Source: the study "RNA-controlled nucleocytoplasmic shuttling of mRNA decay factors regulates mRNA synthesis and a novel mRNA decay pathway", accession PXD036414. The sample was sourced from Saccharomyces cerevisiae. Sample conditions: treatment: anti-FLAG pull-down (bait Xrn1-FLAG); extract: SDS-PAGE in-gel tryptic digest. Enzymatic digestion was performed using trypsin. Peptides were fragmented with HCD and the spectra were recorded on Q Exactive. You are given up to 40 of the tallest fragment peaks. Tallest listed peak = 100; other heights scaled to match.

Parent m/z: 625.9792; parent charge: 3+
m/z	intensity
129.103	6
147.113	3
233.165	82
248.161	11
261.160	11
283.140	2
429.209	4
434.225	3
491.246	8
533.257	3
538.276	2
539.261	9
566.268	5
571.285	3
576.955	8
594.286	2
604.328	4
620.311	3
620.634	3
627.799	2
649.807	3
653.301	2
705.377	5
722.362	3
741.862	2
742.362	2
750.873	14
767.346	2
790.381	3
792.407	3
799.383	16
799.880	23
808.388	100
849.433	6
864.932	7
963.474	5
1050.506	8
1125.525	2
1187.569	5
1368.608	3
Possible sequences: {"FIN[+0.9840]GKQHSNGSTIGGETK": 0.99}
Modifications: deamidation on N3 | Formula: C79H126N24O29 | Explained intensity: 91% | Bonds covered: 15 of 17 | Protein match: 5'-3' exoribonuclease 1 (XRN1, P22147) | Protein positions: 1473-1490 | Protein's organism: Saccharomyces cerevisiae
Peak identities: 129.103 [y1-H2O] | 147.113 [y1] | 233.165 [a2] | 248.161 [y2] | 261.160 [b2] | 429.209 [int. N[+0.9840]GKQ] | 434.225 [y4] | 491.246 [y5] | 539.261 [y16+++] | 576.955 [y17+++] | 594.286 [y12++] | 604.328 [y6] | 627.799 [b12-H2O++] | 649.807 [y13-NH3++] | 705.377 [y7] | 722.362 [y14++] | 742.362 [y15-NH3++] | 750.873 [y15++] | 792.407 [y8] | 799.383 [y16-H2O++] | 799.880 [y16-NH3++] | 808.388 [y16++] | 849.433 [y9] | 864.932 [y17++] | 963.474 [y10] | 1050.506 [y11] | 1187.569 [y12]